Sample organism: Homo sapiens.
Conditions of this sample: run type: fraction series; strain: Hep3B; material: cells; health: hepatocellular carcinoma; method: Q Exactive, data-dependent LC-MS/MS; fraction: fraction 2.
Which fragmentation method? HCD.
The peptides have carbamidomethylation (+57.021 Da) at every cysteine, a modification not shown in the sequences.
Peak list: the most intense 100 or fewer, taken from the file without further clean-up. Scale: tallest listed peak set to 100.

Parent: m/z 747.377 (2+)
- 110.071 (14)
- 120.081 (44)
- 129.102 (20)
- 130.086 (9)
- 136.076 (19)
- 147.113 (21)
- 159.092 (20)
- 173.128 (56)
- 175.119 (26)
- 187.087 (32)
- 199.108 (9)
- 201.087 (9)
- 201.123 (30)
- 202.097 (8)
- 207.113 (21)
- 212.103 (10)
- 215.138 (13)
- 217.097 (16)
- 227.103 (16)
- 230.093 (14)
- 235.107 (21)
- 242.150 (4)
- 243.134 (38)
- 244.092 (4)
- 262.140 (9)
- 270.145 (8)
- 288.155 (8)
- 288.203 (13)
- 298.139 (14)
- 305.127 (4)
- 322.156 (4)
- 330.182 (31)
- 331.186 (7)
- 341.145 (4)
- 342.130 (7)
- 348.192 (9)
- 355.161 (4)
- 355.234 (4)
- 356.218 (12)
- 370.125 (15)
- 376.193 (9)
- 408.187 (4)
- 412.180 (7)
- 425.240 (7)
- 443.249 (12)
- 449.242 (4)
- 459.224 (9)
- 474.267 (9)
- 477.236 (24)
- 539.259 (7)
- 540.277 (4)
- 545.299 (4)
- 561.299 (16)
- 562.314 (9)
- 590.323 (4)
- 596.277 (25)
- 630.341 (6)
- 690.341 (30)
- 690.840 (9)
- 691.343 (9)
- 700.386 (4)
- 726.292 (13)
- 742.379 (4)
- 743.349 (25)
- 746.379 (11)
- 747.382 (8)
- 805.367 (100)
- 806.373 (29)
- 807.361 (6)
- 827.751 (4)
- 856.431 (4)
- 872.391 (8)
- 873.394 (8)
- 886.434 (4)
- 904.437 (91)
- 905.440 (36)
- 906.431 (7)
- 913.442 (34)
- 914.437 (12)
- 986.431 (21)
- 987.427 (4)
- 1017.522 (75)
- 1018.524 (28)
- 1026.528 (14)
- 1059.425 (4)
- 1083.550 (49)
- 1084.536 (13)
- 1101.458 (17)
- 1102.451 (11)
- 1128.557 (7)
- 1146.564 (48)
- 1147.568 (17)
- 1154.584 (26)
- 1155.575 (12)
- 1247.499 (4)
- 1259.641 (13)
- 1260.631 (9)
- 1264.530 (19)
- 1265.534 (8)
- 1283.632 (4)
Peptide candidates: {"FSLELVDESGEIR": "99%"}
Modified residues: none; Elemental formula: C65H104N16O24; Calculated mass: 1492.7409 Da; Matched intensity: 55%; Organism: Homo sapiens
Annotation: y7 (805.367) | y8 (904.437) | y9 (1017.522) | int. SL-CO (173.128) | y10 (1146.564) | imm(F) (120.081) | int. LE (243.134) | y8 isotope (905.440) | b3-H2O (330.182) | y6 (690.341) | int. SL (201.123) | y7 isotope (806.373) | y9 isotope (1018.524) | y1 (175.119) | b4 (477.236) | a2 (207.113) | b2 (235.107) | y10 isotope (1147.568) | b2-H2O (217.097) | y5 (561.299) | y11 (1259.641) | int. LE-CO (215.138) | y2 (288.203) | int. SLEL (443.249) | int. LEL (356.218) | y6 isotope (691.343) | y4 (474.267) | b4-H2O (459.224) | b3 (348.192) | prec++ (747.382) | y10-H2O (1128.557) | b3-H2O isotope (331.186) | y8-H2O (886.434) | a4 (449.242) | b5 (590.323)